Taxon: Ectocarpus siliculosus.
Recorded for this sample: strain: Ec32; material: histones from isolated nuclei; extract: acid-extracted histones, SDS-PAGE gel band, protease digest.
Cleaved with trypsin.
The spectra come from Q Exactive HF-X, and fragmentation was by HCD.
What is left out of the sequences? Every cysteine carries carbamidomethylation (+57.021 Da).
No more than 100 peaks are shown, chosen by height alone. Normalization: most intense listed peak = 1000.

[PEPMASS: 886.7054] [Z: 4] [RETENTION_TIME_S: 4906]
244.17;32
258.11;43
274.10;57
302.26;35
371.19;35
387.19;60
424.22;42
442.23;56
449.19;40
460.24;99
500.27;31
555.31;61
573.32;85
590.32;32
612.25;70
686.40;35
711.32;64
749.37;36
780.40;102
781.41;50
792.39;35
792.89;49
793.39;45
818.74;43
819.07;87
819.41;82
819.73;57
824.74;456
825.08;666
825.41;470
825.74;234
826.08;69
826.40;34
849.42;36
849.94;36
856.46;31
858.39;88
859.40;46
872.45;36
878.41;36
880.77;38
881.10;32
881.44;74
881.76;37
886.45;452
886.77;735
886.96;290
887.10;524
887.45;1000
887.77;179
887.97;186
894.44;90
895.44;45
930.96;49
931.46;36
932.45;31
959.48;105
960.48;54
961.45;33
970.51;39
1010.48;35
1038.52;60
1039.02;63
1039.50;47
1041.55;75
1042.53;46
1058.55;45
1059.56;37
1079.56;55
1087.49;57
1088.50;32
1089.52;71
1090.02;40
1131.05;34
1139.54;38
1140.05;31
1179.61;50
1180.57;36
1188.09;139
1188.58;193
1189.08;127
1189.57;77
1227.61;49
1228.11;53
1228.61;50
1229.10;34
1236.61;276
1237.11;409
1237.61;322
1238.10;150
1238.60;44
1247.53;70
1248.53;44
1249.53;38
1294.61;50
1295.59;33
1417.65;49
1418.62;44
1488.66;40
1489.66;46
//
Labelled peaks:
ion	m/z
b(3)-H2O+	258.11
internal SGE	274.10
b(4)-H2O+	371.19
internal LSGE	387.19
b(5)-H2O+	442.23
b(5)+	460.24
b(6)-H2O+	555.31
b(6)+	573.32
b(7)+	686.40
y(13)++	749.37
y(6)+	780.40
y(22)+++	792.39
y(14)++	792.89
y(14)++ iso1	793.39
y(23)+++	824.74
y(23)+++ iso1	825.08
y(23)+++ iso2	825.41
y(23)+++ iso3	825.74
y(15)++	849.42
y(7)+	894.44
y(7)+ iso1	895.44
y(16)++	930.96
y(16)++ iso1	931.46
y(19)++	1038.52
y(19)++ iso1	1039.02
y(9)+	1079.56
y(21)++	1139.54
y(21)++ iso1	1140.05
y(22)++	1188.09
y(22)++ iso1	1188.58
y(22)++ iso2	1189.08
y(23)-H2O++	1227.61
y(23)-H2O++ iso1	1228.11
y(23)-H2O++ iso2	1228.61
y(23)++	1236.61
y(23)++ iso1	1237.11
y(23)++ iso2	1237.61
y(23)++ iso3	1238.10
Proposed sequence: SSTLAILSGELPPTTGSAYLSGFDVGKNPEEIHR (secure, 99%)
Error: +0.9 ppm
Cleavages seen: 14 of 33
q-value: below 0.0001
Taxon: Ectocarpus siliculosus
Measured neutral mass: 3542.792 Da
Order not shown by the fragments: S1-A5, S8-L11, G16-A18, G22-V25, G26-K27, P29-R34